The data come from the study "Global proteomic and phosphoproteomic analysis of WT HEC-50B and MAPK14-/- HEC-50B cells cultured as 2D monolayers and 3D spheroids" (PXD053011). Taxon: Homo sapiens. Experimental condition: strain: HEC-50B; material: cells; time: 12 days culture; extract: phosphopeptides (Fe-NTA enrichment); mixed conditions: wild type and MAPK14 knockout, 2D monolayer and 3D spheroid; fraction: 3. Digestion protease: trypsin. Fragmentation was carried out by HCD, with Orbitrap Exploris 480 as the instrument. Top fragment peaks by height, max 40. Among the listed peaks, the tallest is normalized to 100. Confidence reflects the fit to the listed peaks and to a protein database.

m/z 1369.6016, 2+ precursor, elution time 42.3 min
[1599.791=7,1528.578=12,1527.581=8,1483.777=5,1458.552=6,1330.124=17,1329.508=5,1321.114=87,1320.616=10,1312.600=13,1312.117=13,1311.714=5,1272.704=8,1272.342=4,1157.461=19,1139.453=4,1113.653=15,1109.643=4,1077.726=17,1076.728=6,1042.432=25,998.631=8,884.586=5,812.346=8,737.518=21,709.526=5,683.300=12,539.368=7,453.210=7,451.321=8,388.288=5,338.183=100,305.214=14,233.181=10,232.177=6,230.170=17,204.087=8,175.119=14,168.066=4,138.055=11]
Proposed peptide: [TMTpro]-K[TMTpro]FNDS[Phospho]EGDDTEETEDYR (0.99)
Modifications: a TMTpro tag on the N-terminus, a TMTpro tag on K1 and phosphorylation on S5
Calculated monoisotopic mass: 2737.1889 Da
Error: -0.1 ppm
Backbone bonds with an ion: 13 of 16
Organism: Homo sapiens
Precursor neutral mass: 2737.189 Da
Peak identities: 175.12 y1, 305.21 tag ion, 338.18 y2, 453.21 y3, 683.30 y5, 709.53 a1, 737.52 b1, 812.35 y6, 884.59 b2, 998.63 b3, 1042.43 y8, 1113.65 b4, 1139.45 y9-H2O, 1157.46 y9, 1311.71 b6-H3PO4, 1320.62 precursor-H3PO4^2+, 1329.51 y11, 1458.55 y12, 1483.78 b8-H3PO4, 1527.58 y13-H3PO4, 1528.58 y13-H3PO4 M+1